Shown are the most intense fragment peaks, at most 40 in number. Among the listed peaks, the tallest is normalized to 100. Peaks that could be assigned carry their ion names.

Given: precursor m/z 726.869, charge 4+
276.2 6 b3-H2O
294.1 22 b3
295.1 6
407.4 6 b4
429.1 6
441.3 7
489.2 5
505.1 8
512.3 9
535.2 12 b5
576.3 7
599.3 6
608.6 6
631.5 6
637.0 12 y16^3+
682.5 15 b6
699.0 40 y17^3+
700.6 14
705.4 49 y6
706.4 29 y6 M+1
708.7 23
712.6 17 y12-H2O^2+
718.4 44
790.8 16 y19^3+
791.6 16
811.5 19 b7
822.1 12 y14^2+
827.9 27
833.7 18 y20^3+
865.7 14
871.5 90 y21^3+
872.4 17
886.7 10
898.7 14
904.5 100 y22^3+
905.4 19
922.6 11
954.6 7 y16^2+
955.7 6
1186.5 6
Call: GHVLQFEWHQNSLLTNTH[Carbamidomethyl]PNFLSK (confidence 0.25) / GHVLQFEWH[Carbamidomethyl]QNSLLTNTHPNFLSK (confidence 0.10)
Too few site-determining ions to place the modification firmly.
Precursor neutral mass: 2903.447 Da

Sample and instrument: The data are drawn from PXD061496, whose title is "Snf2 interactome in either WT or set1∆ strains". This one is from Saccharomyces cerevisiae. The sample: material: Snf2-GFP affinity purification; extract: GFP nanobody pull-down, in-gel trypsin digest. The digesting enzyme was trypsin. Instrument of acquisition: Orbitrap Fusion. The fragment scans are low resolution (about ±0.5 m/z).